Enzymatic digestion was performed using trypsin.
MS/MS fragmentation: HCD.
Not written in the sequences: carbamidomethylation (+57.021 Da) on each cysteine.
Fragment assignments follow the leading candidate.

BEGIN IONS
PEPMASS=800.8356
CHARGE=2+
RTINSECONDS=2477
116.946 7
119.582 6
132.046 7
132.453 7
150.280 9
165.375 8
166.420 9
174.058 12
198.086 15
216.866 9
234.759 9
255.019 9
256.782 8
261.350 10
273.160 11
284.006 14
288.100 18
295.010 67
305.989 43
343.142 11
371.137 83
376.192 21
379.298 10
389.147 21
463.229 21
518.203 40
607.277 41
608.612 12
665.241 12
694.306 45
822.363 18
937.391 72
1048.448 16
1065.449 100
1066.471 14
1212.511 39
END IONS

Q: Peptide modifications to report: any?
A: Yes, the following: acetylation on the N-terminus.

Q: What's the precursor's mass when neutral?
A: By the relation M = (m/z − 1.00728) × 2, M is 1599.657 Da.

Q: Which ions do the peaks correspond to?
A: {"376.192": "y3 +SNR", "607.277": "y6 +GSS", "694.306": "y7 +S", "822.363": "y8 +Q", "937.391": "y9 +D", "1065.449": "y10 +Q", "1212.511": "y11 +F", "174.058": "b1 +[Acetyl]-M", "288.100": "b2 +N", "389.147": "b3 +T", "371.137": "b3-H2O", "518.203": "b4-H2O"}

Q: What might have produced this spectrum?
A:
- [Acetyl]-MNTFQDQSGSSSNR: 99%

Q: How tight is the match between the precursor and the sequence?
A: The expected m/z is 800.8365, making the error -1.1 ppm.